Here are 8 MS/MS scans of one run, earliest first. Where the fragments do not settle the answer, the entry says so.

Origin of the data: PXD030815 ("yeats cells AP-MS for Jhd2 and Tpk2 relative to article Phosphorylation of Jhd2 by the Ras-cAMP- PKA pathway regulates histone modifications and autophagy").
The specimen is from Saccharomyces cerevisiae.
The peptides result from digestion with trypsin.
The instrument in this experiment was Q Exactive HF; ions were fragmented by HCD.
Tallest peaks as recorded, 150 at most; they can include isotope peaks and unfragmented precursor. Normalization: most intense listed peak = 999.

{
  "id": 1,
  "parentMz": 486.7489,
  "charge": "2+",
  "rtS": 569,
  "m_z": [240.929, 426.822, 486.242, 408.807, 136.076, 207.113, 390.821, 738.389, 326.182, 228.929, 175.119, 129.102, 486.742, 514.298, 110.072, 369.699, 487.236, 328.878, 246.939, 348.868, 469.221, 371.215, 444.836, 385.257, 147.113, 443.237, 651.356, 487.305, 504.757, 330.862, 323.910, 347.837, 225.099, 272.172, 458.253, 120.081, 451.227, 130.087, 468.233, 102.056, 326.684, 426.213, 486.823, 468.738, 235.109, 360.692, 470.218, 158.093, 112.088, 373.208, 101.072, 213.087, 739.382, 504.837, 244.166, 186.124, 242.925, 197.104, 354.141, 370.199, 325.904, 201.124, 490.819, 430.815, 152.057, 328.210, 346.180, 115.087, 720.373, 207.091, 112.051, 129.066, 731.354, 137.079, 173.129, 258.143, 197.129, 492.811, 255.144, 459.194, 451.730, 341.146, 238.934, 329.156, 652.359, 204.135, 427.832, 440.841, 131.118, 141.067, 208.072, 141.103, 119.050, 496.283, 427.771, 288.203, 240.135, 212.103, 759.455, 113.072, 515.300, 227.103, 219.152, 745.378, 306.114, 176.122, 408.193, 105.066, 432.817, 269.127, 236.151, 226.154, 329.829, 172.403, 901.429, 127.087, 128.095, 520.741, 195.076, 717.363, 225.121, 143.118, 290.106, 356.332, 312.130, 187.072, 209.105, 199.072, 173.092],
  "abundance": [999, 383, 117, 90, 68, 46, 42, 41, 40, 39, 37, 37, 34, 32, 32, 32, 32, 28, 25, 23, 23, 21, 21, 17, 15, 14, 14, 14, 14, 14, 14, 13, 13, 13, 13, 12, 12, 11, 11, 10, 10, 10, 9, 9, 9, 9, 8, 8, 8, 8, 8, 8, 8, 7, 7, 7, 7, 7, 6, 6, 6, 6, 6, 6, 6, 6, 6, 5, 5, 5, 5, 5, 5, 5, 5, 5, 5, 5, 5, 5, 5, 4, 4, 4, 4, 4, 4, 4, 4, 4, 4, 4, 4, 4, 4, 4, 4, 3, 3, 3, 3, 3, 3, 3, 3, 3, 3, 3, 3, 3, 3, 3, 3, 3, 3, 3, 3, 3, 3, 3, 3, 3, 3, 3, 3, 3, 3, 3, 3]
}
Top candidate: AYSHELPR
Certainty: 98%
Annotation: Y immonium = 136.076 | a2 = 207.113 | y6 = 738.389 | y5++ = 326.182 | y1 = 175.119 | y4 = 514.298 | H immonium = 110.072 | y6++ = 369.699 | y3 = 385.257 | y5 = 651.356 | y2 = 272.172 | y7++ = 451.227 | E immonium = 102.056 | y5++ isotope = 326.684 | b2 = 235.109 | y6-H2O++ = 360.692 | y1-NH3 = 158.093 | R-NH3 immonium = 112.088 | y6++ isotope = 370.199 | y6-H2O = 720.373 | Y immonium isotope = 137.079 | y2-NH3 = 255.144 | b4 = 459.194 | y7++ isotope = 451.730 | y5 isotope = 652.359 | y4-H2O = 496.283 | y4 isotope = 515.300 | y1 isotope = 176.122

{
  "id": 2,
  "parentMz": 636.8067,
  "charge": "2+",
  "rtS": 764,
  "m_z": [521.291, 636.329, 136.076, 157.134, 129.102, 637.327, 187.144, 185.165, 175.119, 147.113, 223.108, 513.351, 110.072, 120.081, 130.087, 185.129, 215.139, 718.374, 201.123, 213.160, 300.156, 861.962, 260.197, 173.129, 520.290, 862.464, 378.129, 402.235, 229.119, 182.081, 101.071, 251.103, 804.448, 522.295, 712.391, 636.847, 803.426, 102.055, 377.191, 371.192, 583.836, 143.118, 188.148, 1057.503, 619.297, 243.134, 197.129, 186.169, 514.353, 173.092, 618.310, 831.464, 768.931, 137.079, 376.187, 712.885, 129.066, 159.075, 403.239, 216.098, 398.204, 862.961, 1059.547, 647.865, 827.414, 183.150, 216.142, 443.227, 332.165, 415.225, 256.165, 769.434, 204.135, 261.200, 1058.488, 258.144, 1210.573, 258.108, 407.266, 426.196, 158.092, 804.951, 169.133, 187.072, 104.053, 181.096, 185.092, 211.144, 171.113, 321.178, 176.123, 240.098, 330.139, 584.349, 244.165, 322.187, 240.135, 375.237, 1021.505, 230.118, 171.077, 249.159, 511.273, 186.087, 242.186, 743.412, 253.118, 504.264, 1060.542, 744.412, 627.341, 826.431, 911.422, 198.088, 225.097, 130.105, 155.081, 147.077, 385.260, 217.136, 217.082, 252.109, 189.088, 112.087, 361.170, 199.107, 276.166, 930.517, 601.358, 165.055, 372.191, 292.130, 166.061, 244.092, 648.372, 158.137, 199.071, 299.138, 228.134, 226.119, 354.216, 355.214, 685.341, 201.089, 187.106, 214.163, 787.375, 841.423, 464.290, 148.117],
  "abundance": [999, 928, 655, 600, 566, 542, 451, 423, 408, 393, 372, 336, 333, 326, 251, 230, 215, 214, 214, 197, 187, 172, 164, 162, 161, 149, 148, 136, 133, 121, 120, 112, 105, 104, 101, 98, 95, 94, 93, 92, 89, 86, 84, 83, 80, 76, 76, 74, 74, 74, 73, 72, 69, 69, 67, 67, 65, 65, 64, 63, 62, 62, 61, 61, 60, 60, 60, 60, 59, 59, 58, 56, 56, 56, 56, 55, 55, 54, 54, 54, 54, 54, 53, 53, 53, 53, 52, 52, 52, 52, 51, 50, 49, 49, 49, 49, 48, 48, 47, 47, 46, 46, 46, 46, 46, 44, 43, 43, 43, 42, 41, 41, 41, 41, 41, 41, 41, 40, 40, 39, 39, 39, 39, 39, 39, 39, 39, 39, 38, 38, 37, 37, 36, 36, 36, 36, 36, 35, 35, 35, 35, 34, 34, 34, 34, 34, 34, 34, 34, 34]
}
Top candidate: SYYQEHGFIK isolated at M+1
Certainty: 30%
Annotation: Y immonium = 136.076 | y1-H2O = 129.102 | y1 = 147.113 | a2 = 223.108 | H immonium = 110.072 | F immonium = 120.081 | y1-NH3 = 130.087 | y2 = 260.197 | Q immonium = 101.071 | b2 = 251.103 | E immonium = 102.055 | Y immonium isotope = 137.079 | y2 isotope = 261.200 | y3 = 407.266 | y8 = 1021.505 | y2-H2O = 242.186 | y1-H2O isotope = 130.105 | b2 isotope = 252.109 | y7-NH3 = 841.423 | y4 = 464.290 | y1 isotope = 148.117

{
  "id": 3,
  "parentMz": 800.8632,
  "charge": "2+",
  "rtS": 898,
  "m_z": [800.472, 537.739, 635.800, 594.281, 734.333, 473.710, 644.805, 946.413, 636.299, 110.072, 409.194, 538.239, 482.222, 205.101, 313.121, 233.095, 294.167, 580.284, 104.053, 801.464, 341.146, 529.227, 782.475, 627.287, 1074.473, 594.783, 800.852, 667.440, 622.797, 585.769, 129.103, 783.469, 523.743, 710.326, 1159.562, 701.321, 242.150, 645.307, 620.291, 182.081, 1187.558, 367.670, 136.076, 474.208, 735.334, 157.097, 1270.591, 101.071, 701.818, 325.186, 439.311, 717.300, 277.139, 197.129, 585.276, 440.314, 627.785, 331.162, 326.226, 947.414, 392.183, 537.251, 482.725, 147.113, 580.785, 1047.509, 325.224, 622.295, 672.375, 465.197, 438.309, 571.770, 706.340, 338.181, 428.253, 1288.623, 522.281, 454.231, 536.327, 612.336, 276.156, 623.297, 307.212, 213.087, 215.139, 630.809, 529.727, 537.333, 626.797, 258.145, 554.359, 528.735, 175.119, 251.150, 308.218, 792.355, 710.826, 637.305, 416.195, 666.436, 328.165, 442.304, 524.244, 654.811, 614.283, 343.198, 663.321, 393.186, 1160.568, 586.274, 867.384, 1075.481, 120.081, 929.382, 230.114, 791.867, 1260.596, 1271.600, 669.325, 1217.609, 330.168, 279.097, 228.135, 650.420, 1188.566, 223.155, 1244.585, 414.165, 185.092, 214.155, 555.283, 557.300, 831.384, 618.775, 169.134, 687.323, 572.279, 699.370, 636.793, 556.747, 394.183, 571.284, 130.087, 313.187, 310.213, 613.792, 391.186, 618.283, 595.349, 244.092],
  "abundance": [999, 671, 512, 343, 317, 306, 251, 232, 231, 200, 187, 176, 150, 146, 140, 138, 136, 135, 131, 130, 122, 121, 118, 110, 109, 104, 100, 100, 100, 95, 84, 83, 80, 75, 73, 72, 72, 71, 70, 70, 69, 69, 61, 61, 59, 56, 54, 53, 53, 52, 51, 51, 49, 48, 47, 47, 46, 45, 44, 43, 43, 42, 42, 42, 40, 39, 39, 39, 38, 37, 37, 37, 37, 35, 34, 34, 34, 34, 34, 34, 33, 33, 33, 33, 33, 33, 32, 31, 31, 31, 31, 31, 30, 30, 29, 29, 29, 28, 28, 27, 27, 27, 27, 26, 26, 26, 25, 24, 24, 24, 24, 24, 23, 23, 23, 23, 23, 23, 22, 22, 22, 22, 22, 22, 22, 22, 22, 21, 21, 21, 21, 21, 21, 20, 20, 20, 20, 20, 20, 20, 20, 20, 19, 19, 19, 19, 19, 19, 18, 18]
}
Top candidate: HRDPNNPDQLTMY
Certainty: 99%
Annotation: b9++ = 537.739 | b11-H2O++ = 635.800 | b10++ = 594.281 | b6 = 734.333 | b8++ = 473.710 | b11++ = 644.805 | b8 = 946.413 | b11-H2O++ isotope = 636.299 | H immonium = 110.072 | b3 = 409.194 | b9++ isotope = 538.239 | int. TM-CO = 205.101 | y2 = 313.121 | int. TM = 233.095 | b2 = 294.167 | M immonium = 104.053 | int. PDQ = 341.146 | b9-NH3++ = 529.227 | b9 = 1074.473 | b10++ isotope = 594.783 | b10-NH3++ = 585.769 | b12++ = 710.326 | a10 = 1159.562 | b12-H2O++ = 701.321 | int. QL = 242.150 | b11++ isotope = 645.307 | b5 = 620.291 | y1 = 182.081 | b10 = 1187.558 | b6++ = 367.670 | Y immonium = 136.076 | b8++ isotope = 474.208 | b6 isotope = 735.334 | b11-H2O = 1270.591 | Q immonium = 101.071 | b12-H2O++ isotope = 701.818 | int. QLT-H2O = 325.186 | b6-NH3 = 717.300 | b2-NH3 = 277.139 | int. LT-H2O = 197.129 | b10-H2O++ = 585.276 | b8 isotope = 947.414 | b8-NH3++ = 465.197 | a6 = 706.340 | int. PDQL = 454.231 | b2-H2O = 276.156 | int. DP = 213.087 | int. LT = 215.139 | b9-NH3++ isotope = 529.727 | b9-H2O++ = 528.735 | precursor-NH3++ = 792.355 | b12++ isotope = 710.826 | b7++ = 416.195 | int. QLT = 343.198 | a10 isotope = 1160.568 | b10-NH3++ isotope = 586.274 | y7 = 867.384 | b9 isotope = 1075.481 | b8-NH3 = 929.382 | b11-H2O isotope = 1271.600 | b10 isotope = 1188.566 | y3 = 414.165 | int. DP-CO = 185.092 | int. QL-CO = 214.155 | b7 = 831.384 | b3-H2O = 391.186 | int. DQ = 244.092

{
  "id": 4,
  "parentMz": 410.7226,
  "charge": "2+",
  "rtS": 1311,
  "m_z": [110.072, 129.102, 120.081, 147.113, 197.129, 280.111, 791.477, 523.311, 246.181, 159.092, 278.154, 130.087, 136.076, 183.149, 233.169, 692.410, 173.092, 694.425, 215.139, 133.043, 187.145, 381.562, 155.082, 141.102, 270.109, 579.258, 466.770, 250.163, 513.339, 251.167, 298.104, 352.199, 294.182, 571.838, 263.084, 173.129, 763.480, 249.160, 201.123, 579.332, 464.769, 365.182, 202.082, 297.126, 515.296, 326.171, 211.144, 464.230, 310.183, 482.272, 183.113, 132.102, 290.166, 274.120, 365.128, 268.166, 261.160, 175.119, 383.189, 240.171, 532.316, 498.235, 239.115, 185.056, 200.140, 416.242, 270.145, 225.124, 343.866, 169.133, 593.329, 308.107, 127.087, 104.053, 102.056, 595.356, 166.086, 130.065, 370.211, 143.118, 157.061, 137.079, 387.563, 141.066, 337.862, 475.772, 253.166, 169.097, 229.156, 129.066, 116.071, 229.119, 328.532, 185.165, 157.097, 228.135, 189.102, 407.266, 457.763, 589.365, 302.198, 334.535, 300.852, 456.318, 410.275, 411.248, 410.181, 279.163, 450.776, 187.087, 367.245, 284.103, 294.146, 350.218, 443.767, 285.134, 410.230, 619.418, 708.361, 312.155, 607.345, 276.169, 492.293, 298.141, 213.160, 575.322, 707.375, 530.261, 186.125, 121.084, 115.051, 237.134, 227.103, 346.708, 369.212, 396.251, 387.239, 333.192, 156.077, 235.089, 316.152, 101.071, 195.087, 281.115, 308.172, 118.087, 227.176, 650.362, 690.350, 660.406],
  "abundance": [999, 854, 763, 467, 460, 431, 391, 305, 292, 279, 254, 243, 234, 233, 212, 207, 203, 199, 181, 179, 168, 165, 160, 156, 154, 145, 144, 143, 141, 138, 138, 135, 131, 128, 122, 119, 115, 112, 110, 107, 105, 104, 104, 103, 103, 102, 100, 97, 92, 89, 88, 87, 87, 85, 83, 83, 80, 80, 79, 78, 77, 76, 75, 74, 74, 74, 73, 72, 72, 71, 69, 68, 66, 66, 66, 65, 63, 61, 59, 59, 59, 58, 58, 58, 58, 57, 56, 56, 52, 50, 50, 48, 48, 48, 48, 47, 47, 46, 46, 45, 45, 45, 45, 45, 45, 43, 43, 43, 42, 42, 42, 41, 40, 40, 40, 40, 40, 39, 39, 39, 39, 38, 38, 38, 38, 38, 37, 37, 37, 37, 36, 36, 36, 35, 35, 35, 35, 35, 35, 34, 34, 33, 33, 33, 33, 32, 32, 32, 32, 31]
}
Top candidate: unidentified

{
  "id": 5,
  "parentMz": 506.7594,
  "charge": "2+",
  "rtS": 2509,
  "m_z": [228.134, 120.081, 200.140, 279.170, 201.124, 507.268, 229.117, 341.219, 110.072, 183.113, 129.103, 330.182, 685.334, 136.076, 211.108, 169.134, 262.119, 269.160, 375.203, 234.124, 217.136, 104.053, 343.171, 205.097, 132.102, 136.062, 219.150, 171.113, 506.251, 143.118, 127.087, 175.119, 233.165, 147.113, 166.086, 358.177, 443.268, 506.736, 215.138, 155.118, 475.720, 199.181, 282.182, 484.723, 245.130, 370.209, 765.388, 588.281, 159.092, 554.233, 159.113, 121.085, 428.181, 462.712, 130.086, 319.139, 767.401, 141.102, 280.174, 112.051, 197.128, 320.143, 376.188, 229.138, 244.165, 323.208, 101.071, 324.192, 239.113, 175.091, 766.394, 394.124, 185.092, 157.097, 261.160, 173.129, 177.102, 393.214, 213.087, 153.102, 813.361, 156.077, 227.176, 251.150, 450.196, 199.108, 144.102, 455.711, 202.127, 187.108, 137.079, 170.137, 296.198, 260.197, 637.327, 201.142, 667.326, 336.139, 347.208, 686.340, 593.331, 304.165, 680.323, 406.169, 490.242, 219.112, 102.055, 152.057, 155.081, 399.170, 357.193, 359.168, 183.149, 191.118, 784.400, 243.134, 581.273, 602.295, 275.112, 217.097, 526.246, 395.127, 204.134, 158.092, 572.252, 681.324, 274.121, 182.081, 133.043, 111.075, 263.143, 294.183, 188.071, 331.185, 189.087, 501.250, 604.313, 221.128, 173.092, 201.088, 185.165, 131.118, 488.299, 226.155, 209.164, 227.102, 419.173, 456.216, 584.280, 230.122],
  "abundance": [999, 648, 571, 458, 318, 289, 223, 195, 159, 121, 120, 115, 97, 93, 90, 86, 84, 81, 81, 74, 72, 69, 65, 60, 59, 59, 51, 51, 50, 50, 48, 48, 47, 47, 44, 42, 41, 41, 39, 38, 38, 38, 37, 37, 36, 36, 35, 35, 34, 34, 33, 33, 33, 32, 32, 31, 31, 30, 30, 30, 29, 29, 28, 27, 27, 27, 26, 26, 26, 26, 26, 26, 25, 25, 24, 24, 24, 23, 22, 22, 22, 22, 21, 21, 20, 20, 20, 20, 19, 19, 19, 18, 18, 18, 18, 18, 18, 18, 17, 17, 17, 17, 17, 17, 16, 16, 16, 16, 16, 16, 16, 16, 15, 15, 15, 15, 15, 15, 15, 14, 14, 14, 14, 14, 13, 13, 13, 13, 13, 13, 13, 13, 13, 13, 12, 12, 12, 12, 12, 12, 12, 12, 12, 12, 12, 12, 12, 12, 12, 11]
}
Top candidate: DIVPSMTHL
Certainty: 80%
Annotation: a2 = 201.124 | b2 = 229.117 | H immonium = 110.072 | y6 = 685.334 | b2-H2O = 211.108 | y2 = 269.160 | M immonium = 104.053 | y6++ = 343.171 | y1 = 132.102 | y3 = 370.209 | y5 = 588.281 | y2-H2O = 251.150 | a2 isotope = 202.127 | y6-H2O = 667.326 | y6 isotope = 686.340 | y7 = 784.400 | H immonium isotope = 111.075 | y4 = 501.250 | b2 isotope = 230.122

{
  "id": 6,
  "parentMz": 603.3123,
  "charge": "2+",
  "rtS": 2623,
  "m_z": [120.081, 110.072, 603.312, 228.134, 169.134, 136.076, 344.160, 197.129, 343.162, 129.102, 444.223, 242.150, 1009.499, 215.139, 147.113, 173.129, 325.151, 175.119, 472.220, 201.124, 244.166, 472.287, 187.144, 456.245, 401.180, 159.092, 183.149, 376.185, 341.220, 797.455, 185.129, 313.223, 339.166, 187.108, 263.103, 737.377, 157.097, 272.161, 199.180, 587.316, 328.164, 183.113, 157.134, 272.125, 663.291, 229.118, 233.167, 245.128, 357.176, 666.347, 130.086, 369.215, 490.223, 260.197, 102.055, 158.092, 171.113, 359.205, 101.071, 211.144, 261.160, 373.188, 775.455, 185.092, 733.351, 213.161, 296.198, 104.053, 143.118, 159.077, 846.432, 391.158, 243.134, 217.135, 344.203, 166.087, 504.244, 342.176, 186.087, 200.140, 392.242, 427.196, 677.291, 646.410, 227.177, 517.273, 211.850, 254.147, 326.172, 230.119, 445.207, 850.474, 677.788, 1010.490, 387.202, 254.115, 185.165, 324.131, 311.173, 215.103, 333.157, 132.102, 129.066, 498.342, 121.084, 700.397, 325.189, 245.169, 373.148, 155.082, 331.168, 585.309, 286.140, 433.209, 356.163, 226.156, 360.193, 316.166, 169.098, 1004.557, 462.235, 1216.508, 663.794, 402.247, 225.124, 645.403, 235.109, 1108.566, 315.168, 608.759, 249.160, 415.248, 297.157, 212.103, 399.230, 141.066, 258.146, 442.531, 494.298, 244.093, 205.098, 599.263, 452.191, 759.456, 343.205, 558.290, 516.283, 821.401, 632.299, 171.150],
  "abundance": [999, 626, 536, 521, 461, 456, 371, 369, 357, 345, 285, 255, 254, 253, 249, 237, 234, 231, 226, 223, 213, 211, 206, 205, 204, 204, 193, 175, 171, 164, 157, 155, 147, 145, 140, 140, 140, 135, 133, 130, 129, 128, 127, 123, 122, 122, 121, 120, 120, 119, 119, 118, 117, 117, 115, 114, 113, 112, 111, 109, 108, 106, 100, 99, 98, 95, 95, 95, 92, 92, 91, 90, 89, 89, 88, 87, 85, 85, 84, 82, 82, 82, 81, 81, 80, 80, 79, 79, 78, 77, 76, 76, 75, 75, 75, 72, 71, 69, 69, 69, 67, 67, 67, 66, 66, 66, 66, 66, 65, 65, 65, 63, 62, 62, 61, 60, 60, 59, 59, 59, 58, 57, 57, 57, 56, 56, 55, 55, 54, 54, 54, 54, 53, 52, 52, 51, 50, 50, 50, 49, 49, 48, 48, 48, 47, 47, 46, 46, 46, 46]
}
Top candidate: PVYLTDDNLR
Certainty: 75%
Annotation: precursor++ = 603.312 | a2 = 169.134 | Y immonium = 136.076 | b2 = 197.129 | y8 = 1009.499 | y1 = 175.119 | y1-NH3 = 158.092 | y6 = 733.351 | y7 = 846.432 | y4 = 517.273 | b3 = 360.193 | y3 = 402.247 | y9 = 1108.566 | y5 = 632.299

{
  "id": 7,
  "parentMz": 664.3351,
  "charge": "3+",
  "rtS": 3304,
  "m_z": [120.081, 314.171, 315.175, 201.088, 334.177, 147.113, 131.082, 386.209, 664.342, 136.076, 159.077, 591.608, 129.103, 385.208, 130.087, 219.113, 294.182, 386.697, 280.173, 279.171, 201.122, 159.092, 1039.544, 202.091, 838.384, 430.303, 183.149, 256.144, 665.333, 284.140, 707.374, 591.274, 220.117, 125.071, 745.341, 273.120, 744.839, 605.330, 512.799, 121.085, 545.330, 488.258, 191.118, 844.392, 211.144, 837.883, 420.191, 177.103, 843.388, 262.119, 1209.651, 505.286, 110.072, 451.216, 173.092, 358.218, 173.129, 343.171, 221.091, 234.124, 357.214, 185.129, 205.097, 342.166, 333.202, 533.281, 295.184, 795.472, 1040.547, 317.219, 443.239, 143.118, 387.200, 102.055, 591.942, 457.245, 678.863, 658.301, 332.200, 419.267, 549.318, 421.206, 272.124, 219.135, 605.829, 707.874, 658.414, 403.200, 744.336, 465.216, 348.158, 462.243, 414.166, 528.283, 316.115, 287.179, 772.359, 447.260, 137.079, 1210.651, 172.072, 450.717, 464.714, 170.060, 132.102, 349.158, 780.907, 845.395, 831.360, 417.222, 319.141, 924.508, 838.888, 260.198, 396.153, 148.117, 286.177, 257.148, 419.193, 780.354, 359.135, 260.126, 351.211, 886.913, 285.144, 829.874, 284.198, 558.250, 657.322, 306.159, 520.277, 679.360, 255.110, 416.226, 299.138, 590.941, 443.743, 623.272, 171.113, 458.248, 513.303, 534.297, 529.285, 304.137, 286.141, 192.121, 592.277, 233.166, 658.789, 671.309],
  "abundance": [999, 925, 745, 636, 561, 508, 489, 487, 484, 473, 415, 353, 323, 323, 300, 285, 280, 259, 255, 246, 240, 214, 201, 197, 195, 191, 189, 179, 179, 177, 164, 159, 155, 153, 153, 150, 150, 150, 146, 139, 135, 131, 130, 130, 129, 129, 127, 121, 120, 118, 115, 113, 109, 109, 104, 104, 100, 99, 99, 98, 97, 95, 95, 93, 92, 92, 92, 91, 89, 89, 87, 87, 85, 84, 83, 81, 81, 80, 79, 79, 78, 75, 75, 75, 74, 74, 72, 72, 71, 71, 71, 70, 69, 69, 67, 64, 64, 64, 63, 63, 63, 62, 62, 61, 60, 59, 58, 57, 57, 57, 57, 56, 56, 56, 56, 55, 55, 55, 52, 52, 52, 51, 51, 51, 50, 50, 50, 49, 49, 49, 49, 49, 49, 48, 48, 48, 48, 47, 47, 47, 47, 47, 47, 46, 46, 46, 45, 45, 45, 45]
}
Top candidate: SATGNFGFGIDEHIDLGIK
Certainty: 99%
Annotation: F immonium = 120.081 | y1 = 147.113 | a2 = 131.082 | b2 = 159.077 | y1-H2O = 129.103 | y1-NH3 = 130.087 | y9 = 1039.544 | y4 = 430.303 | y13++ = 707.374 | int. TGN = 273.120 | y11++ = 605.330 | F immonium isotope = 121.085 | y5 = 545.330 | int. TGNF = 420.191 | int. GFG = 262.119 | y11 = 1209.651 | H immonium = 110.072 | y7 = 795.472 | y9 isotope = 1040.547 | y3 = 317.219 | E immonium = 102.055 | y12++ = 678.863 | y11++ isotope = 605.829 | y13++ isotope = 707.874 | y6 = 658.414 | b5-NH3 = 414.166 | y11 isotope = 1210.651 | y14++ = 780.907 | int. GNF = 319.141 | y8 = 924.508 | y2 = 260.198 | y1 isotope = 148.117 | b3 = 260.126 | int. LGI = 284.198 | y9++ = 520.277 | y12++ isotope = 679.360 | int. TGN-H2O = 255.110 | b4-H2O = 299.138 | int. GID = 286.141

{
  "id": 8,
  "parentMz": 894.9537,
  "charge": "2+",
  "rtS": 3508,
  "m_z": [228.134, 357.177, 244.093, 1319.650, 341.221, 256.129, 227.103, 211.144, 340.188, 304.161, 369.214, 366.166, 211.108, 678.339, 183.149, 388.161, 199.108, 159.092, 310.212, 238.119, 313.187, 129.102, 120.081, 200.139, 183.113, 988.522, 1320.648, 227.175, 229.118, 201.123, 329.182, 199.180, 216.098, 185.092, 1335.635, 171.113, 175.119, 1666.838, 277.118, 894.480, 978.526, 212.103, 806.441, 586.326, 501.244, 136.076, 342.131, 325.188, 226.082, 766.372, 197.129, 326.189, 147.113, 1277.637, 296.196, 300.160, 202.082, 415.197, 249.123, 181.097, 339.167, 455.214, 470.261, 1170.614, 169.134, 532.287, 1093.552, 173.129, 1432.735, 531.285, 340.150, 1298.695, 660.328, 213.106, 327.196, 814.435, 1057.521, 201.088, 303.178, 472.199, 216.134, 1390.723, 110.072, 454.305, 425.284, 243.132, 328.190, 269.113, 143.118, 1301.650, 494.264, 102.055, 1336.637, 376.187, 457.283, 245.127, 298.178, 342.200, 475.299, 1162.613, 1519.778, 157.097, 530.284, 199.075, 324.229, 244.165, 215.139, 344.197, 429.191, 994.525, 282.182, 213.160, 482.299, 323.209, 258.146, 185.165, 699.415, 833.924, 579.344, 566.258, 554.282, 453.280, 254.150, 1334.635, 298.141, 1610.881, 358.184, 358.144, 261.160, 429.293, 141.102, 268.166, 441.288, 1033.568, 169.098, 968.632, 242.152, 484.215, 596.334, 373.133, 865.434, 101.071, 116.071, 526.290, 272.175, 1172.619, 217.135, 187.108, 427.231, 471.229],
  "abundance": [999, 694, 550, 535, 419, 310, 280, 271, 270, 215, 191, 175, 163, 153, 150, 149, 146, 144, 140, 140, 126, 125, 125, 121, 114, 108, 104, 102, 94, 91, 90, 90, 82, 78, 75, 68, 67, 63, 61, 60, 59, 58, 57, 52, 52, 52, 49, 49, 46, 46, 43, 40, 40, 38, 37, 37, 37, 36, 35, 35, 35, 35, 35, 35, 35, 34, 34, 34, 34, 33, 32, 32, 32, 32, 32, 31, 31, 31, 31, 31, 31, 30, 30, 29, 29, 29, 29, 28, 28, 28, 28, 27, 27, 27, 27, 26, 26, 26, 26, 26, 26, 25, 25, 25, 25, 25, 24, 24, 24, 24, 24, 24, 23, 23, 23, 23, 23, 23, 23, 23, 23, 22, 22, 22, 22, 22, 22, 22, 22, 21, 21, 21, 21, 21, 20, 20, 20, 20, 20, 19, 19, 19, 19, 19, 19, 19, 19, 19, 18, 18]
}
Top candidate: NELIPEDLVTVFDER
Certainty: 99%
Annotation: b3 = 357.177 | b2 = 244.093 | y11 = 1319.650 | int. IPE = 340.188 | y2 = 304.161 | b6-H2O = 678.339 | F immonium = 120.081 | y11 isotope = 1320.648 | a3 = 329.182 | a2 = 216.098 | y1 = 175.119 | y8 = 978.526 | int. PED = 342.131 | b2-H2O = 226.082 | y6 = 766.372 | b3-H2O = 339.167 | int. IPED = 455.214 | b4 = 470.261 | y9 = 1093.552 | y12 = 1432.735 | b3-NH3 = 340.150 | y11++ = 660.328 | E immonium = 102.055 | int. LIP = 324.229 | y4 = 566.258 | int. PEDLV = 554.282 | y7 = 865.434